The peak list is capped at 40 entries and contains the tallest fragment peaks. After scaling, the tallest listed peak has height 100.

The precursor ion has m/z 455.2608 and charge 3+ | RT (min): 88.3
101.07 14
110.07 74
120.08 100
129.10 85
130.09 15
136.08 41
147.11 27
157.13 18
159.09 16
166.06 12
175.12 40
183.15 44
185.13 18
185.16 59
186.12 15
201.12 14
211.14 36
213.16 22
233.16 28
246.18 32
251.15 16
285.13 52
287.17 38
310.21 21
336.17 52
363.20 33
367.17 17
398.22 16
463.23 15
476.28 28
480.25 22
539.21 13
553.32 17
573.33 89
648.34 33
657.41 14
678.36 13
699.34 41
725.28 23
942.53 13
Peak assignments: 175.12 [y1 +R] | 363.20 [y3 +ST] | 476.28 [y4 +I] | 573.33 [y5 +P] | 287.17 [y5 2+] | 367.17 [b3 +QTH] | 480.25 [b4 +I] | 678.36 [b6 +PT] | 463.23 [b4-NH3] | 101.07 [a1] | 110.07 [H immonium]
Shortlist:
- QTHIPTIPISTR | 99%
Formula: C60H102N18O18
Theoretical neutral mass: 1362.7619 Da
Precursor mass error: -1.0 ppm
Cleavages seen: 7 of 11
Precursor neutral mass: 1362.761 Da

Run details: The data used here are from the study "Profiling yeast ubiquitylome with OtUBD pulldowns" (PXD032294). The sample originates from Saccharomyces cerevisiae. Conditions of this sample: material: whole cell lysate, affinity pulldown eluate; medium: YPD; time: mid-exponential phase. Digestion was done with trypsin. Acquisition was done on Q Exactive.